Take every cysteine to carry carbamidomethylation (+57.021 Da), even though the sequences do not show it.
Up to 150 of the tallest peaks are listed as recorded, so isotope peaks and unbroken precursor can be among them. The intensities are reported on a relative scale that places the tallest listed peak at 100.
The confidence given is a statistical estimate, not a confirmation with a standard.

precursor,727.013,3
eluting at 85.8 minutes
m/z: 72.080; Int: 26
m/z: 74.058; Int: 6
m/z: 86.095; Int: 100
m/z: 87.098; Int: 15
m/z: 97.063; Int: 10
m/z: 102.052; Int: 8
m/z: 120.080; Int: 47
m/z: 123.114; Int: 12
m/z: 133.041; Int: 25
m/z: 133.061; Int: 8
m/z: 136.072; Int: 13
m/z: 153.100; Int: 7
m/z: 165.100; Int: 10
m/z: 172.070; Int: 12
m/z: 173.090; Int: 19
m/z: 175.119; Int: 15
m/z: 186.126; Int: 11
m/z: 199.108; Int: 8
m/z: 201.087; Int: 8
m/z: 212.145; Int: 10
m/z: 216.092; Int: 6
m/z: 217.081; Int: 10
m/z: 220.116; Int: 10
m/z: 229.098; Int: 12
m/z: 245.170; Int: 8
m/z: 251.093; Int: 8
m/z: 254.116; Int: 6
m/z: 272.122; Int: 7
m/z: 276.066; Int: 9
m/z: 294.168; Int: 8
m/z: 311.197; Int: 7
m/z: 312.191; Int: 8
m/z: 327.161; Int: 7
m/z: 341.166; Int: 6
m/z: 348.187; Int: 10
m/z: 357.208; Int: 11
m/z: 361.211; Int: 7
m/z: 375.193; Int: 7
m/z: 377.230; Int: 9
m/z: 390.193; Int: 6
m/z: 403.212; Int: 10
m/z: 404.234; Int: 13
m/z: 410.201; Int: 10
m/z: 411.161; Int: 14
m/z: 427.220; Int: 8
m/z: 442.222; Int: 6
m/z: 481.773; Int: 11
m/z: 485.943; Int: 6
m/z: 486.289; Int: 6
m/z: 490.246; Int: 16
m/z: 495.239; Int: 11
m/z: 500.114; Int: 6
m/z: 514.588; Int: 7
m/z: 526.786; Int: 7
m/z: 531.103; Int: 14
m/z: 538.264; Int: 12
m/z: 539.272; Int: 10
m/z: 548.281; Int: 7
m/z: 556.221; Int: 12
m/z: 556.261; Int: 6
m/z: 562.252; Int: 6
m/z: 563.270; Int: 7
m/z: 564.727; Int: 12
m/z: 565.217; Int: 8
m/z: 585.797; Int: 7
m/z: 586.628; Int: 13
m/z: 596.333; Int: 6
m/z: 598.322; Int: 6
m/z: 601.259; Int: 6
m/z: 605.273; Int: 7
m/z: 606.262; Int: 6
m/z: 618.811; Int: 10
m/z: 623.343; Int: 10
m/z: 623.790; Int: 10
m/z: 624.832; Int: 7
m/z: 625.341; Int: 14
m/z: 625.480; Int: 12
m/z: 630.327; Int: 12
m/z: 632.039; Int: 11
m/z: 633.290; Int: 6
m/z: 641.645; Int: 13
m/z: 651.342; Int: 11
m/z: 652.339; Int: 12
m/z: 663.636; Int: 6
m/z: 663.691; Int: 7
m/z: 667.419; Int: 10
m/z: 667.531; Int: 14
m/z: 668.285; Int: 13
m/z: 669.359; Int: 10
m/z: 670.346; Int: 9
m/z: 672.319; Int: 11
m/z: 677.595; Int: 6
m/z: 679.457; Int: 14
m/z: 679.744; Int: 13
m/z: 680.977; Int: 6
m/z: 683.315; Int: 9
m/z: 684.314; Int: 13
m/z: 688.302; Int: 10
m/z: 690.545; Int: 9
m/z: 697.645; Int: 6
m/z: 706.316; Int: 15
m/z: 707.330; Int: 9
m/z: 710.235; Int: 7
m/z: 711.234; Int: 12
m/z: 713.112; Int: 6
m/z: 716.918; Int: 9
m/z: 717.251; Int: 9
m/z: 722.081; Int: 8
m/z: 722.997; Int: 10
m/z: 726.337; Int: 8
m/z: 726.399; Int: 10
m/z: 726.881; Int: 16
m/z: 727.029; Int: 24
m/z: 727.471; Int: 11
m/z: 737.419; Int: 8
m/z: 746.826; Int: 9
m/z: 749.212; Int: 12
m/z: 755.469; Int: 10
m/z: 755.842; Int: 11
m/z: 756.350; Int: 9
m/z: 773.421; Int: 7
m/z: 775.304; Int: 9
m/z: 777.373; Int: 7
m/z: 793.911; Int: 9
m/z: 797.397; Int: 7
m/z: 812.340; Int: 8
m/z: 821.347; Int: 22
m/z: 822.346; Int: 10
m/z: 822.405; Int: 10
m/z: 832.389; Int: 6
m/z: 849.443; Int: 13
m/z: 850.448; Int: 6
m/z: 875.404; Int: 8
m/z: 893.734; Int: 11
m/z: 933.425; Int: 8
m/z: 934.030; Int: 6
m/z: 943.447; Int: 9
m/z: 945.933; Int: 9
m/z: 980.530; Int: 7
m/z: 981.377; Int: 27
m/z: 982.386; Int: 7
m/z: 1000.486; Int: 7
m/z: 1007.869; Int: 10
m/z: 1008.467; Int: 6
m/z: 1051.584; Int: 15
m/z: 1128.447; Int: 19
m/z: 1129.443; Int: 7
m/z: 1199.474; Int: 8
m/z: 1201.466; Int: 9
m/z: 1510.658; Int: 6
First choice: EAALGNIPTIAFCDTDSPMR (confidence 0.99)
Modified residues: only the fixed ones | Formula: C92H147N25O32S2 | Theoretical neutral mass: 2178.0085 Da | Bonds covered: 12 of 19
Labelled peaks: 86.10 [imm(L/I)], 87.10 [imm(L/I) iso1], 120.08 [imm(F)], 173.09 [a2], 175.12 [y1], 201.09 [b2], 254.12 [b3-H2O], 272.12 [b3], 312.19 [int(IPT)], 403.21 [y3], 490.25 [y4], 538.26 [b6-H2O], 556.22 [y9-NH3^2], 564.73 [y9^2], 605.27 [y5], 651.34 [b7-H2O], 652.34 [b7-NH3], 669.36 [b7], 688.30 [y6-H2O], 706.32 [y6], 746.83 [y13-H2O^2], 755.84 [y13^2], 756.35 [y13^2 iso1], 821.35 [y7], 822.35 [y7 iso1], 849.44 [b9-H2O], 850.45 [b9-H2O iso1], 945.93 [y17-NH3^2], 980.53 [b10], 981.38 [y8], 982.39 [y8 iso1], 1051.58 [b11], 1128.45 [y9], 1129.44 [y9 iso1], 1199.47 [y10], 1510.66 [y13]

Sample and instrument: The sample comes from Morus alba. Experimental condition: material: suspension culture cells; extract: total protein, phenol extraction, tryptic digest. Peptides were generated by digestion with trypsin. Precursors were fragmented using CID; instrument: 6550 iFunnel Q-TOF LC/MS.